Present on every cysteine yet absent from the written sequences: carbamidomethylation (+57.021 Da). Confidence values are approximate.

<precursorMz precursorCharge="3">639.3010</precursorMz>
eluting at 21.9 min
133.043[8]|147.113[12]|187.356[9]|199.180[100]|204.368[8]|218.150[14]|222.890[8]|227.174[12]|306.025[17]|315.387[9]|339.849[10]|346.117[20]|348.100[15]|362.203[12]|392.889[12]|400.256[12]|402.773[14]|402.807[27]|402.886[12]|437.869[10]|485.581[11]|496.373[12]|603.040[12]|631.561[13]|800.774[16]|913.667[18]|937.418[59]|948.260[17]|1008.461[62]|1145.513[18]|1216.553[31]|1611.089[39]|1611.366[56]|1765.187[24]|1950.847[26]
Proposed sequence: LICNAQAHASSQSADGSAK
ID confidence: fairly high, 90%
Molecular formula: C76H126N26O30S | Precursor error: -2.2 ppm | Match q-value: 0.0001 | Precursor neutral mass: 1914.881 Da | Order not fixed by the main ion series: C3-Q6, S10-D15, G16-S17
Identified fragments: a2 at 199.180, y11 at 1008.461, y10 at 937.418, y13 at 1216.553, int. CNA at 346.117, y12 at 1145.513, y2 at 218.150, b2 at 227.174, y4 at 362.203, y1 at 147.113, immonium C(cam) at 133.043

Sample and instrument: organism=Schistosoma mansoni. Conditions of this sample: material: esophageal fragment of adult worm; time: adult, 45 days after mouse infection. Protease for the digest: trypsin. Spectrometer: Q Exactive HF.